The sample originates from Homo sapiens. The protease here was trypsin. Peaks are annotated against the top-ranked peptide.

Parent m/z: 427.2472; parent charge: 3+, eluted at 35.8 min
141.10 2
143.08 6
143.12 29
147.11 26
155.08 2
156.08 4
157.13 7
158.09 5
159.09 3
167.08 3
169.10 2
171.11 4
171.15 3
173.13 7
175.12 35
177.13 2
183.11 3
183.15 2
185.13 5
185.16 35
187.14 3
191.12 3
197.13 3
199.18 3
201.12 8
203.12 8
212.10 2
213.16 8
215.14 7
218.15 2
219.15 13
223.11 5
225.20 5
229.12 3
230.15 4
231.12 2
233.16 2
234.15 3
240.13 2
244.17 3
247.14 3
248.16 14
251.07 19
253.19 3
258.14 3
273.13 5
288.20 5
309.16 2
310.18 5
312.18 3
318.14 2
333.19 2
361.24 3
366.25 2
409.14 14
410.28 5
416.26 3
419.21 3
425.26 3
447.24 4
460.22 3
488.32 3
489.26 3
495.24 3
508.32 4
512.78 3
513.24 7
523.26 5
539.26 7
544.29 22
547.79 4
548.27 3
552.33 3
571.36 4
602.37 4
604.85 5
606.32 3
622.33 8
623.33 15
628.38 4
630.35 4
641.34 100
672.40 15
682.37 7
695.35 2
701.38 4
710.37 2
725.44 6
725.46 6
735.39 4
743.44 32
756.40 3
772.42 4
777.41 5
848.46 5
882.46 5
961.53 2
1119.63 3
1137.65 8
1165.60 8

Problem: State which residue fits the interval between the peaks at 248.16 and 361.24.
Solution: The observed gap, 113.08, agrees with the residue mass of leucine or isoleucine (L/I), 113.08.

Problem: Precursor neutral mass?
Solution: Using (m/z − 1.00728) × 3, the mass is 1278.720 Da.

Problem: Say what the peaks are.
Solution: 143.08 b2 | 147.11 y1 | 230.15 y2-H2O | 248.16 y2 | 312.18 y5++ | 361.24 y3 | 512.78 y9++ | 604.85 y11++ | 606.32 y5-NH3 | 710.37 y6 | 772.42 b8 | 882.46 y8 | 1119.63 y10-H2O | 1137.65 y10

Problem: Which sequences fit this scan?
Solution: AALK(me)TASDFITK
Estimated probability: 0.90

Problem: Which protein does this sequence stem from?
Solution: Gelsolin (GSN, P06396), residues 357 to 368.